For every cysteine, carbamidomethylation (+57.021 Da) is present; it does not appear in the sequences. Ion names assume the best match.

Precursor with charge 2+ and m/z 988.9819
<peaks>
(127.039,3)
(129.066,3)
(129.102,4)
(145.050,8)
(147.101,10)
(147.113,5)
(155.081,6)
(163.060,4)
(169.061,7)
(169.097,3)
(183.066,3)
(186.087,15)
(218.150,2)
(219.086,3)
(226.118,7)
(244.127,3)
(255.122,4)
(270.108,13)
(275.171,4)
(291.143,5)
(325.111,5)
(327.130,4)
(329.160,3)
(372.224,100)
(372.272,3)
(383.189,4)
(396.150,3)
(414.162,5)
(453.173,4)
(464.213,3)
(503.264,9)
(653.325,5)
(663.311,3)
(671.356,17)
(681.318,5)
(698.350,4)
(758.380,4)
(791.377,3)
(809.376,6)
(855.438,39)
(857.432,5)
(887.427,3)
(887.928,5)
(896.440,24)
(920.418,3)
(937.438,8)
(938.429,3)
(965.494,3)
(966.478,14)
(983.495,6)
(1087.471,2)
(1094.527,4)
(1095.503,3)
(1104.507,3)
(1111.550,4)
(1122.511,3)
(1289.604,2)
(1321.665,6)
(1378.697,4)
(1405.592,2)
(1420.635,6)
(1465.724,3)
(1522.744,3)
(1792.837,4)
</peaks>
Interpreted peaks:
147.113,y1
218.150,y2
275.171,y3
372.224,y4
503.264,y5
671.356,y7
758.380,y8
855.438,y9
983.495,y10
1111.550,y11
1378.697,y14
1465.724,y15
1522.744,y16
896.440,y19^2+
186.087,b2
1122.511,b12
129.102,y1-18
965.494,y10-18
966.478,y10-17
1094.527,y11-17
887.427,y19-18^2+
887.928,y19-17^2+
169.061,b2-17
1104.507,b12-18
129.066,int. GA
155.081,int. PG
169.097,int. PA
226.118,int. QP
270.108,int. PGD
327.130,int. PGDG
414.162,int. PGDGS
Likeliest peptide: GQPGDGSGPLQQPSPAMPGAK
Confidence: very strong, 99%
Modified residues: none; Chemical formula: C83H133N25O29S; Monoisotopic mass: 1975.9422 Da; Share of listed intensity explained: 70%; Bond coverage: 14 of 20; Source protein: cGMP-dependent protein kinase (CPKG1, Q695H0); Position in protein: 65-85; Taxon: Chlamydomonas reinhardtii; Stretches of unproven order: G1-Q2, P3-D5, G8-L10, P15-A16

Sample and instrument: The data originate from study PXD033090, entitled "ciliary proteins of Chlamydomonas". Origin (species): Chlamydomonas reinhardtii. Recorded for this sample: strain: 21gr (CC-1690, mt+); genotype: wild type; material: cilia. The digesting enzyme was trypsin. Data were collected with HCD fragmentation on Q Exactive HF.